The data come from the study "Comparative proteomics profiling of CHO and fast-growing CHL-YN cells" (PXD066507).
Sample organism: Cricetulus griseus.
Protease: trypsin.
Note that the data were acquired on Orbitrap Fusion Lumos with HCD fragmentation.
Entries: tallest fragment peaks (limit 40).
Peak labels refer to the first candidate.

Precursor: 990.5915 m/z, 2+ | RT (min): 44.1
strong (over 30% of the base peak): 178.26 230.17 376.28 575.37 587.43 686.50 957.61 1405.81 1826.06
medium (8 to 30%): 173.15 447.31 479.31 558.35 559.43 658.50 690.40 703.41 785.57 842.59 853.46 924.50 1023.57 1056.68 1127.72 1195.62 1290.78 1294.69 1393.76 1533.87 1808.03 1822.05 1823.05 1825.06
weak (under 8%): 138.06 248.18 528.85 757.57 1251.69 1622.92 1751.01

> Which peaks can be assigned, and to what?
y1+ at 376.28 | y2+ at 447.31 | y3+ at 575.37 | y4+ at 690.40 | y5+ at 853.46 | y6+ at 924.50 | y7+ at 1023.57 | y9+ at 1195.62 | y10+ at 1294.69 | y11+ at 1393.76 | b1+ at 587.43 | b2+ at 686.50 | b3+ at 785.57 | b4+ at 842.59 | b5+ at 957.61 | b6+ at 1056.68 | b6++ at 528.85 | b7+ at 1127.72 | b8+ at 1290.78 | b9+ at 1405.81 | b9++ at 703.41 | b10+ at 1533.87 | y3-NH3+ at 558.35 | a1+ at 559.43 | a2+ at 658.50 | a3+ at 757.57 | whole tag at 230.17

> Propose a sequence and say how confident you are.
[TMT6plex]-K[TMT6plex]VVGDVAYDQAK[TMT6plex] (99%)

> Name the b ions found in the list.
b1, b2, b3, b4, b5, b6, b7, b8, b9 and b10.

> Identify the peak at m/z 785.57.
Peak at m/z 785.57, assigned b3+: the first 3 residues (KVV), charge 1+.

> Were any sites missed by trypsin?
Cleavage did not occur after K1; the total is 1.